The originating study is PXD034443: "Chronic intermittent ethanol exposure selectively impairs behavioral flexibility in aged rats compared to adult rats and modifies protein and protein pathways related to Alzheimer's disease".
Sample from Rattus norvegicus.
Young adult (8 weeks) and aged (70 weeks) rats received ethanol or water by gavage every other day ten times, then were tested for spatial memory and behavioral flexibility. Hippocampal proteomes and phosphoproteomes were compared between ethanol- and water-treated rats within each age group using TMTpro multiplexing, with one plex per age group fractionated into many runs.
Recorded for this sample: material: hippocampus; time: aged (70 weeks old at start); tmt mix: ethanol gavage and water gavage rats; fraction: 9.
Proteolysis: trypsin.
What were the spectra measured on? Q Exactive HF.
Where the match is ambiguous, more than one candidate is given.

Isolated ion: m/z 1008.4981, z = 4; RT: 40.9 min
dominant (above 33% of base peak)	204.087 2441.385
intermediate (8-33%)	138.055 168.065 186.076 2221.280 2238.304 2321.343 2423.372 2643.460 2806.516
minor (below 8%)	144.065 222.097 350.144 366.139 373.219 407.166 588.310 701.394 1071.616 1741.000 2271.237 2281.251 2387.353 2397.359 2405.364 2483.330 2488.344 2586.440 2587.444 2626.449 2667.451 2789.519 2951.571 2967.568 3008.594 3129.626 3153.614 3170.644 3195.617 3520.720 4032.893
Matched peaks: 373.219 -> y3+ | 588.310 -> y5+ | 701.394 -> y6+ | 1071.616 -> y10+ | 138.055 -> ox HexNAc fragment | 144.065 -> ox HexNAc fragment | 168.065 -> ox HexNAc-2H2O | 186.076 -> ox HexNAc-H2O | 204.087 -> ox HexNAc | 366.139 -> ox HexHexNAc | 2238.304 -> Y0+ | 2441.385 -> Y1+ | 2806.516 -> Y3+
Plausible peptides:
1) (+304.21)-GK(+304.21)ANSTGTLVITNPTR with an N-glycan of about 1793 Da, composition not settled (confidence 90%)